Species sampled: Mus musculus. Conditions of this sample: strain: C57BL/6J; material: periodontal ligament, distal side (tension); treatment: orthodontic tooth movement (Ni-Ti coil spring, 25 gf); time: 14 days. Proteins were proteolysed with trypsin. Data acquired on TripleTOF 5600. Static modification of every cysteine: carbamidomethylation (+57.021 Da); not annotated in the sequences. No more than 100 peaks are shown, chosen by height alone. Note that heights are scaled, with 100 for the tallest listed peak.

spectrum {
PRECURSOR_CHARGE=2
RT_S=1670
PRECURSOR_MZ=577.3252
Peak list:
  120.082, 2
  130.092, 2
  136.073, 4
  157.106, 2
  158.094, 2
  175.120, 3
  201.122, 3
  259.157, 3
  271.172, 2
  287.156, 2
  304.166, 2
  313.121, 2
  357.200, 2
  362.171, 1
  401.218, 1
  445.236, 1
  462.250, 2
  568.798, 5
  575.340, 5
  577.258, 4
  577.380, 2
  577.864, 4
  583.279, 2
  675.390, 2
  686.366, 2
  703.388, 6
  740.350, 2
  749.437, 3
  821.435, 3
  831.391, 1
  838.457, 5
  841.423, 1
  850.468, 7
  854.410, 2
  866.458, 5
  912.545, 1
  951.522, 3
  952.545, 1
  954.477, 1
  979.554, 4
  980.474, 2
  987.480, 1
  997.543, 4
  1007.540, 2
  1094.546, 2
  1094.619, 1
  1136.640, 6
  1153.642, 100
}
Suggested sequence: RFTGLQYLR 0.99
Mods: none | Formula: C53H84N16O13 | Theoretical neutral mass: 1152.6404 Da | Error: -3.9 ppm | Explained intensity: 26% | Cleavages seen: 8 of 8 | Taxon: Mus musculus | Measured neutral mass: 1152.636 Da
Explained peaks:
175.12  y1
749.44  y6
850.47  y7
997.54  y8
462.25  b4
575.34  b5
703.39  b6
866.46  b7
979.55  b8
158.09  y1-NH3
271.17  y2-NH3
675.39  y5-NH3
287.16  b2-NH3
686.37  b6-NH3
838.46  a7
120.08  F immonium
136.07  Y immonium